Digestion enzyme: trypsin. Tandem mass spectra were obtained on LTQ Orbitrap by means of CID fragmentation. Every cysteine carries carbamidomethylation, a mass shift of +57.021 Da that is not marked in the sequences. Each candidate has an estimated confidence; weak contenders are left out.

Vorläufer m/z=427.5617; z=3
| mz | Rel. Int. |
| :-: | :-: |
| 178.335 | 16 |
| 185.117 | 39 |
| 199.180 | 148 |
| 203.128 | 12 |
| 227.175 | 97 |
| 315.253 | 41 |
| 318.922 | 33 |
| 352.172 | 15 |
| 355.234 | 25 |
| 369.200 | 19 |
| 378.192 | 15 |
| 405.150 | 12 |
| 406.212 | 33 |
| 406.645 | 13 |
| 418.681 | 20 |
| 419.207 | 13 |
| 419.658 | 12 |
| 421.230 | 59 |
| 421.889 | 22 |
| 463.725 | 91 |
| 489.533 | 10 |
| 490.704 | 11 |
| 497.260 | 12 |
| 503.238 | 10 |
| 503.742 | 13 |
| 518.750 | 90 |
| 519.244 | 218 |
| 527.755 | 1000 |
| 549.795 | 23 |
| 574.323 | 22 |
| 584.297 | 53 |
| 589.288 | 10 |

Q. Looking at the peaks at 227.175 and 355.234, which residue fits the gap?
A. They sit 128.059 apart, and that matches glutamine (Q) (residue mass 128.059).

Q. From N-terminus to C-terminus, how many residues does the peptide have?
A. Its length is 11 residues.

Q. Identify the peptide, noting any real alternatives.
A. LIQDSNLQGHR
Match confidence: high

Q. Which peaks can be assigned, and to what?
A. 369.200 [y3], 497.260 [y4], 406.212 [y7++], 463.725 [y8++], 527.755 [y9++], 584.297 [y10++], 227.175 [b2], 355.234 [b3], 352.172 [y3-NH3], 518.750 [y9-H2O++], 519.244 [y9-NH3++], 199.180 [a2], 421.889 [parent-NH3+++]

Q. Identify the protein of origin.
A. UDP-N-acetylenolpyruvoylglucosamine reductase (murB, P61431), residues 239 to 249.